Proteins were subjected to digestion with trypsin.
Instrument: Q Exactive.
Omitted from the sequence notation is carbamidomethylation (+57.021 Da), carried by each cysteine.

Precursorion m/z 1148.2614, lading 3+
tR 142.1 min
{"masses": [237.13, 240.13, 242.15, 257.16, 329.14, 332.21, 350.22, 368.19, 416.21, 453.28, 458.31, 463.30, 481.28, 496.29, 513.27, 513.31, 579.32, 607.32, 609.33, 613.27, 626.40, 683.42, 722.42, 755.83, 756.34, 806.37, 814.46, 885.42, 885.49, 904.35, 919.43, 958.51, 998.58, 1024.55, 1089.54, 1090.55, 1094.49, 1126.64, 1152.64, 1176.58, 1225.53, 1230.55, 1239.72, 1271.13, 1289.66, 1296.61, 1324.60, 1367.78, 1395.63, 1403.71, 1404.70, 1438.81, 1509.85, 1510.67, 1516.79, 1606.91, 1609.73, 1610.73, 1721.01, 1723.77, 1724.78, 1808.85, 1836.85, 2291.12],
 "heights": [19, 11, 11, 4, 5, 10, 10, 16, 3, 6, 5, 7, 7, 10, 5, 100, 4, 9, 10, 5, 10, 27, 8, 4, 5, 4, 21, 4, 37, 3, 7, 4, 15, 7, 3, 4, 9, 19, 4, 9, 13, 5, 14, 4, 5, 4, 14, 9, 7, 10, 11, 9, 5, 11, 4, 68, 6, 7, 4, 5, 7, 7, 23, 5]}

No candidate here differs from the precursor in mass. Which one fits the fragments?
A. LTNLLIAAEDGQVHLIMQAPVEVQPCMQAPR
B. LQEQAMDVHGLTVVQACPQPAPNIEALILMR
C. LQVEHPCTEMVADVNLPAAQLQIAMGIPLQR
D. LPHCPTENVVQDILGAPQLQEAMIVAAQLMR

It is C, LQVEHPCTEMVADVNLPAAQLQIAMGIPLQR. Matched b and y ions stand at 0 for A, 1 for B, 25 for C and 0 for D.

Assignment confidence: firm, 99%
Labelled peaks:
513.31	y4
257.16	y4++
626.40	y5 +I
683.42	y6 +G
814.46	y7 +M
885.49	y8 +A
998.58	y9 +I
1126.64	y10 +Q
1239.72	y11 +L
1367.78	y12 +Q
1438.81	y13 +A
1509.85	y14 +A
1606.91	y15 +P
242.15	b2 +LQ
607.32	b5 +VEH
1094.49	b9
1225.53	b10 +M
613.27	b10++
1324.60	b11 +V
1395.63	b12 +A
1510.67	b13 +D
755.83	b13++
1609.73	b14 +V
1723.77	b15 +N
1836.85	b16 +L
496.29	y4-NH3
1271.13	b23-NH3++
579.32	a5
1808.85	a16
240.13	PAA internal
329.14	DVN internal
368.19	PAAQ internal
481.28	PAAQL internal
609.33	PAAQLQ internal
756.34	b13++ M+1
1610.73	b14 M+1
1724.78	b15 M+1